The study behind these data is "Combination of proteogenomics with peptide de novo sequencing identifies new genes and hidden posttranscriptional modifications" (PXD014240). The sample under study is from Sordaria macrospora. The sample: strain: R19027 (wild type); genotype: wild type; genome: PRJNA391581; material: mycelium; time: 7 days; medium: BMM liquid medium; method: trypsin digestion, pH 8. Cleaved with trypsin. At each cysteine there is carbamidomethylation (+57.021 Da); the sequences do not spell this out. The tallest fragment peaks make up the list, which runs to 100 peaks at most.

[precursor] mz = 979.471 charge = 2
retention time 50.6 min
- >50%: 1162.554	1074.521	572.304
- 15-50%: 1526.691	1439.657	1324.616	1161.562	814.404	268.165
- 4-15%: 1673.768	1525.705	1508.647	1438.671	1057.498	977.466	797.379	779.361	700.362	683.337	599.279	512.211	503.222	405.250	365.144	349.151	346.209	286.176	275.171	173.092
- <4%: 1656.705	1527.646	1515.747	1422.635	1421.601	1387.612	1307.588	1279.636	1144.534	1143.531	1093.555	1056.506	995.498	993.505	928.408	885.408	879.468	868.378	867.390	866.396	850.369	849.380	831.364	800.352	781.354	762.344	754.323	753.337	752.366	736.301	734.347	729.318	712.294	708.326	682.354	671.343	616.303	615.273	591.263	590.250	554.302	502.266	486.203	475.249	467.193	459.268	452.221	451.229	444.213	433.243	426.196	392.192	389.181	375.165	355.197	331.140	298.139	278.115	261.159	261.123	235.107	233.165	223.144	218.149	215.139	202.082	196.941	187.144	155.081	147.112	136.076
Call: ATIFSNYSPYNQPEAGAK (confidence 99%)
Mods: none | Monoisotopic mass: 1956.9218 Da | Matched intensity: 68% | Bond coverage: 16 of 17 | Source protein: Amine oxidase domain-containing protein (SMACR_02507, A0A8S8ZV60) | Protein's organism: Sordaria macrospora
Peak assignments: 147.112 y1, 218.149 y2, 275.171 y3, 346.209 y4, 475.249 y5, 572.304 y6, 700.362 y7, 814.404 y8, 977.466 y9, 1074.521 y10, 1161.562 y11, 1324.616 y12, 1438.671 y13, 1525.705 y14, 173.092 b2, 286.176 b3, 433.243 b4, 797.379 b7, 1144.534 b10, 682.354 y7-H2O, 683.337 y7-NH3, 1056.506 y10-H2O, 1057.498 y10-NH3, 1143.531 y11-H2O, 1307.588 y12-NH3, 155.081 b2-H2O, 268.165 b3-H2O, 502.266 b5-H2O, 616.303 b6-H2O, 866.396 b8-H2O, 867.390 b8-NH3, 405.250 a4, 187.144 internal TI-CO, 202.082 internal SN, 215.139 internal TI, 233.165 internal IF-CO, 235.107 internal FS, 261.123 internal PY, 261.159 internal IF, 278.115 internal NY, 298.139 internal PEA, 331.140 internal FSN-H2O, 349.151 internal FSN, 365.144 internal SNY, 375.165 internal PYN, 426.196 internal QPEA, 503.222 internal PYNQ, 512.211 internal FSNY, 729.318 internal PYNQPE, 136.076 immonium Y